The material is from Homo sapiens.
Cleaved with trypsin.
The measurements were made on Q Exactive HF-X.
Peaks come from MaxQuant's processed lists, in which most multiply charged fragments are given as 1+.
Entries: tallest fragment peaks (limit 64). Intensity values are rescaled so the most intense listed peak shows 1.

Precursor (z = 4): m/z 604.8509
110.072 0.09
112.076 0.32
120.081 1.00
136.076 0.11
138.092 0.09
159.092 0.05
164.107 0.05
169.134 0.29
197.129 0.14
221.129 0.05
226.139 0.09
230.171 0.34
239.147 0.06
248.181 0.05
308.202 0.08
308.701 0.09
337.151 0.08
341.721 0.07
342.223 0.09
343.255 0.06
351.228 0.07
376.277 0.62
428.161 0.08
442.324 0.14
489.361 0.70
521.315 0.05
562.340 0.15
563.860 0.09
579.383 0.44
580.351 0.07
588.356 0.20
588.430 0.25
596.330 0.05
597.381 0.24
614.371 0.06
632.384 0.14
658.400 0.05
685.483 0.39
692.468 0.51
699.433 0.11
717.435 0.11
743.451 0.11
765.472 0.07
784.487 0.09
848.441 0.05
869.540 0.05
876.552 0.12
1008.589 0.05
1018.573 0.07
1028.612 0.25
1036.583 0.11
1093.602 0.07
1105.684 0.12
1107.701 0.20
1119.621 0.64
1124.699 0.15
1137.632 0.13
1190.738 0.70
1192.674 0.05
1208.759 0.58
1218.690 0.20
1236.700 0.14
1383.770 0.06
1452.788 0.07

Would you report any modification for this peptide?
Yes; a TMT 6/10/11-plex tag on the N-terminus, carbamidomethylation on C7 and a TMT 6/10/11-plex tag on K17.

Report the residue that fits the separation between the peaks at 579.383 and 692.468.
A gap of 113.085 fits leucine or isoleucine (L/I), residue mass 113.084.

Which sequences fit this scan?
(+229.16)-LVHLPSC(+57.02)TVFSNFPVIK(+229.16) (confidence 0.99)

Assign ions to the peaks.
immonium F (120.081), y(2) (489.361), b(8)-18 (1119.621), y(1) (376.277), b(4) (692.468), b(3) (579.383), y(4) (685.483), tag ion (230.171), int(PV-28) (169.134), y(3) (588.430), b(9)-18 (1218.690), b(2) (442.324), int(PV) (197.129), b(9) (1236.700), b(8) (1137.632), b(6) (876.552), b(7) (1036.583), immonium H (110.072), b(11)-18 (1452.788), b(7)-18 (1018.573), b(1) (343.255), b(10) (1383.770), a(7) (1008.589)